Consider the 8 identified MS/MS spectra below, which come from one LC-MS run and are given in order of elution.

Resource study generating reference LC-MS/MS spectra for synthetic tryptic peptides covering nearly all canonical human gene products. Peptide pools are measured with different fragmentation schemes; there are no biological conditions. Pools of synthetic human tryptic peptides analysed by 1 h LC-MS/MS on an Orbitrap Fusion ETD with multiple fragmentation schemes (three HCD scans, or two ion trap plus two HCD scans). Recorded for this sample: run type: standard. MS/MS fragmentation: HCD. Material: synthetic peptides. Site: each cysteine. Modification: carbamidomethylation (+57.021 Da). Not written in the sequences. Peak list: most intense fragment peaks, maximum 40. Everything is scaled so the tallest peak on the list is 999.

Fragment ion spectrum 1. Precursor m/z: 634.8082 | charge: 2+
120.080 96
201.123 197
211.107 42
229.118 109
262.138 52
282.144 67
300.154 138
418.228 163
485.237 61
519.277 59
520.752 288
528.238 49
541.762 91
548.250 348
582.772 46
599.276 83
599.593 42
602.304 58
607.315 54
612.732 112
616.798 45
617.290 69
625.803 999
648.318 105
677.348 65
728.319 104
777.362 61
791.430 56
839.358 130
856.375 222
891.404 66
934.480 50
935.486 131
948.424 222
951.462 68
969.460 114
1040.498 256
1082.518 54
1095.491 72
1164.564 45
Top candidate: EVALQEAHEDK (prob. 99%)
Labelled peaks: 262.138 is y2, 528.238 is y4, 599.276 is y5, 728.319 is y6, 856.375 is y7, 969.460 is y8, 485.237 is y8²⁺, 1040.498 is y9, 520.752 is y9²⁺, 229.118 is b2, 300.154 is b3, 211.107 is b2-H2O, 282.144 is b3-H2O, 201.123 is a2, 625.803 is precursor-H2O²⁺

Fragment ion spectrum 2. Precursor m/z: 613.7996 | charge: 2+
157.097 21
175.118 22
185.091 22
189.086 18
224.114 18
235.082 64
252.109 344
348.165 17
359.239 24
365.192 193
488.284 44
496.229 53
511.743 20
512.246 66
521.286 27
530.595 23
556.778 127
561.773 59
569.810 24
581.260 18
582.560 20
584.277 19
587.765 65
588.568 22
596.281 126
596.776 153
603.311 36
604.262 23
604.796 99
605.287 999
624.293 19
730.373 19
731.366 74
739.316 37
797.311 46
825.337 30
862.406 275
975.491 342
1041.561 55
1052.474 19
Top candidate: NHLMQDEIAR (prob. 99%)
Labelled peaks: 175.118 is y1, 359.239 is y3, 488.284 is y4, 603.311 is y5, 731.366 is y6, 862.406 is y7, 975.491 is y8, 556.778 is y9²⁺, 252.109 is b2, 365.192 is b3, 496.229 is b4, 624.293 is b5, 739.316 is b6, 1052.474 is b9, 235.082 is b2-NH3, 348.165 is b3-NH3, 224.114 is a2, 604.796 is precursor-H2O²⁺, 605.287 is precursor-NH3²⁺

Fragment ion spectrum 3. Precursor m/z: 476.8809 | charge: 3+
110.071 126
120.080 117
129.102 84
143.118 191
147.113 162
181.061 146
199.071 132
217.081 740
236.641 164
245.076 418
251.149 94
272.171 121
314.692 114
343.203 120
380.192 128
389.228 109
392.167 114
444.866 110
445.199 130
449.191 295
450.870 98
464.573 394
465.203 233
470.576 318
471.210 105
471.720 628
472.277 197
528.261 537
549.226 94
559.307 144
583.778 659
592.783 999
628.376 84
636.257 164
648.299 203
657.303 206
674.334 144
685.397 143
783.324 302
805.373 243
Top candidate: DEELHMDSPVEK (prob. 99%)
Labelled peaks: 147.113 is y1, 472.277 is y4, 236.641 is y4²⁺, 559.307 is y5, 674.334 is y6, 805.373 is y7, 471.720 is y8²⁺, 528.261 is y9²⁺, 592.783 is y10²⁺, 657.303 is y11²⁺, 245.076 is b2, 129.102 is y1-H2O, 583.778 is y10-H2O²⁺, 648.299 is y11-H2O²⁺, 217.081 is a2, 471.210 is precursor-NH3³⁺, 251.149 is int(LH), 380.192 is int(ELH), 110.071 is Imm-H

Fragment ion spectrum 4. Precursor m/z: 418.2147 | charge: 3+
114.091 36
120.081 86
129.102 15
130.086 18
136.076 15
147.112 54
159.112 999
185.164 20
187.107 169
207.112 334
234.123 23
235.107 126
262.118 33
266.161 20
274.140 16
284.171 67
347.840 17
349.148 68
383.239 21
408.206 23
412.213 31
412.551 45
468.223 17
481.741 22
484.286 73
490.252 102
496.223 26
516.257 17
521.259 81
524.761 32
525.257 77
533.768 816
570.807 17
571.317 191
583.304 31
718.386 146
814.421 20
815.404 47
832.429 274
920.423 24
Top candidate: SVSFNFSTVHK (prob. 99%)
Labelled peaks: 147.112 is y1, 284.171 is y2, 383.239 is y3, 484.286 is y4, 571.317 is y5, 718.386 is y6, 832.429 is y7, 490.252 is y8²⁺, 533.768 is y9²⁺, 583.304 is y10²⁺, 187.107 is b2, 274.140 is b3, 129.102 is y1-H2O, 130.086 is y1-NH3, 266.161 is y2-H2O, 814.421 is y7-H2O, 815.404 is y7-NH3, 408.206 is y7-NH3²⁺, 481.741 is y8-NH3²⁺, 524.761 is y9-H2O²⁺, 525.257 is y9-NH3²⁺, 159.112 is a2, 412.213 is precursor-H2O³⁺, 207.112 is int(SF-CO), 234.123 is int(FN-CO), 235.107 is int(SF), 262.118 is int(FN), 349.148 is int(SFN), 120.081 is Imm-F, 412.551 is precursor-H2O³⁺+i

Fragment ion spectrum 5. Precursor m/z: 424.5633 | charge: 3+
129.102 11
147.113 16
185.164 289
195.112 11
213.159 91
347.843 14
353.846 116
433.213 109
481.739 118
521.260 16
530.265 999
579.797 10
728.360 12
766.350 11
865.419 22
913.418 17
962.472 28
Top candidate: LVPPHETFGFK (prob. 99%)
Labelled peaks: 147.113 is y1, 728.360 is y6, 865.419 is y7, 433.213 is y7²⁺, 962.472 is y8, 481.739 is y8²⁺, 530.265 is y9²⁺, 353.846 is y9³⁺, 579.797 is y10²⁺, 213.159 is b2, 129.102 is y1-H2O, 521.260 is y9-H2O²⁺, 185.164 is a2, 195.112 is int(PP)

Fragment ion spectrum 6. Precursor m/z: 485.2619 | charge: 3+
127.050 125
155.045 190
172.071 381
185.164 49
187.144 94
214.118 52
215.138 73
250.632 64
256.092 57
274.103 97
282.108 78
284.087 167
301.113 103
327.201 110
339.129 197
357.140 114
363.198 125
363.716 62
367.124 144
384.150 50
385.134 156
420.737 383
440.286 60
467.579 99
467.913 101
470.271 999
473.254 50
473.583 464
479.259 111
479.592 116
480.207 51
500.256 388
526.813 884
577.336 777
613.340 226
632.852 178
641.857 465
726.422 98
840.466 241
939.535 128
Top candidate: GNETIVNLIHSTR (prob. 99%)
Labelled peaks: 363.198 is y3, 500.256 is y4, 250.632 is y4²⁺, 613.340 is y5, 726.422 is y6, 363.716 is y6²⁺, 840.466 is y7, 420.737 is y7²⁺, 939.535 is y8, 470.271 is y8²⁺, 526.813 is y9²⁺, 577.336 is y10²⁺, 641.857 is y11²⁺, 172.071 is b2, 301.113 is b3, 632.852 is y11-H2O²⁺, 155.045 is b2-NH3, 284.087 is b3-NH3, 384.150 is b4-H2O, 385.134 is b4-NH3, 479.259 is precursor-H2O³⁺, 479.592 is precursor-NH3³⁺, 187.144 is int(TI-CO), 214.118 is int(VN), 215.138 is int(TI), 327.201 is int(IVN), 440.286 is int(IVNL)

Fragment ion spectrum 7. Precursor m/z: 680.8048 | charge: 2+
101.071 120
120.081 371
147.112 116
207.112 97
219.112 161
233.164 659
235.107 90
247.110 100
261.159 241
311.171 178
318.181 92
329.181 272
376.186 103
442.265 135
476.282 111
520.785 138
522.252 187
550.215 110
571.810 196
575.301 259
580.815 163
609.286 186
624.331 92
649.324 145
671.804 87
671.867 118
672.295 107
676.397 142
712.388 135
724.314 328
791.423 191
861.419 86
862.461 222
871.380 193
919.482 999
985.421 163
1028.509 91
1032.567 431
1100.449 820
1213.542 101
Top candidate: FLDNFDSPYDK (prob. 99%)
Labelled peaks: 147.112 is y1, 522.252 is y4, 609.286 is y5, 724.314 is y6, 871.380 is y7, 985.421 is y8, 1100.449 is y9, 1213.542 is y10, 261.159 is b2, 376.186 is b3, 233.164 is a2, 671.804 is precursor-H2O²⁺, 672.295 is precursor-NH3²⁺, 120.081 is Imm-F

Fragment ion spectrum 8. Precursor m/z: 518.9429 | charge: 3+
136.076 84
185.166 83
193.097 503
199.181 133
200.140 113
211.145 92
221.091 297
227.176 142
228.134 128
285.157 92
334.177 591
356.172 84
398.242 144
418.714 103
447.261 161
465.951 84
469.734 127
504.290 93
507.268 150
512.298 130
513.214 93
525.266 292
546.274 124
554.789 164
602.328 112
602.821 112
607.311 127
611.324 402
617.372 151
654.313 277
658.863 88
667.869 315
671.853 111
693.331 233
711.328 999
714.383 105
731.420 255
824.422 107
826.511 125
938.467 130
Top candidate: GYLLGINLGEGSYAK (prob. 99%)
Labelled peaks: 525.266 is y5, 654.313 is y6, 711.328 is y7, 356.172 is y7²⁺, 824.422 is y8, 938.467 is y9, 469.734 is y9²⁺, 554.789 is y11²⁺, 611.324 is y12²⁺, 667.869 is y13²⁺, 221.091 is b2, 334.177 is b3, 447.261 is b4, 504.290 is b5, 617.372 is b6, 731.420 is b7, 200.140 is y2-H2O, 693.331 is y7-H2O, 546.274 is y11-NH3²⁺, 602.328 is y12-H2O²⁺, 602.821 is y12-NH3²⁺, 658.863 is y13-H2O²⁺, 714.383 is b7-NH3, 193.097 is a2, 199.181 is int(LL-CO), 227.176 is int(LL), 228.134 is int(IN), 285.157 is int(GIN), 398.242 is int(LGIN), 136.076 is Imm-Y